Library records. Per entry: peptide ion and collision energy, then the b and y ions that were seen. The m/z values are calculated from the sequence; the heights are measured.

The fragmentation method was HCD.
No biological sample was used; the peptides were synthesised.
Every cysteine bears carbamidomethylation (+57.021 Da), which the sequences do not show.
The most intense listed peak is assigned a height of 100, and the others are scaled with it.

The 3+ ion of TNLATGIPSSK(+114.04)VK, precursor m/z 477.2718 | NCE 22
216.098 7 b2+
329.182 3 b3+
380.222 100 y6++
400.219 1 b4+
515.798 2 y9++
551.317 2 y10++
558.288 16 b6+
575.351 4 y4+
607.859 2 y11++
662.383 8 y5+
671.372 7 b7+
759.436 36 y6+

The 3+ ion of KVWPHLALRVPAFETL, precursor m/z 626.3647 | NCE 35
132.102 69 y1+
228.171 8 b2+
233.150 100 y2+
324.684 17 b5++
381.227 5 b6++
414.250 38 b3+
416.745 3 b7++
511.303 3 b4+
551.338 10 b9++
600.872 9 b10++
648.362 15 b5+
684.917 62 b12++
732.422 2 y13++
758.451 47 b13++
761.446 5 b6+
822.972 67 b14++
832.483 2 b7+
873.496 10 b15++
945.567 3 b8+
1045.604 4 y9+
1101.668 3 b9+
1116.641 7 y10+
1200.736 3 b10+
1229.725 4 y11+

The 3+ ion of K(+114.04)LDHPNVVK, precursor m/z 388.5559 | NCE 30
147.113 51 y1+
246.181 18 y2+
278.676 100 y5++
345.250 9 y3+
347.206 19 y6++
353.188 12 b5++
404.719 26 y7++
410.209 10 b6++
459.293 20 y4+
459.743 2 b7++
461.261 37 y8++
471.256 4 b3+
556.345 74 y5+
608.315 7 b4+
693.404 11 y6+
705.368 2 b5+
808.431 14 y7+
819.411 3 b6+
918.479 2 b7+
921.515 9 y8+

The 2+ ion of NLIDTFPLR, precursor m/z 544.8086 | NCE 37
175.119 25 y1+
228.134 40 b2+
288.203 2 y2+
341.218 15 b3+
385.256 28 y3+
532.324 17 y4+
633.372 83 y5+
748.399 100 y6+
861.483 81 y7+

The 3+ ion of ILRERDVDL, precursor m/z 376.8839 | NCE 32
132.102 20 y1+
227.175 2 b2+
247.129 2 y2+
334.714 7 b5++
383.277 2 b3+
392.227 100 b6++
441.761 11 b7++
451.738 12 y7++
499.275 79 b8++
508.280 11 y8++
512.319 1 b4+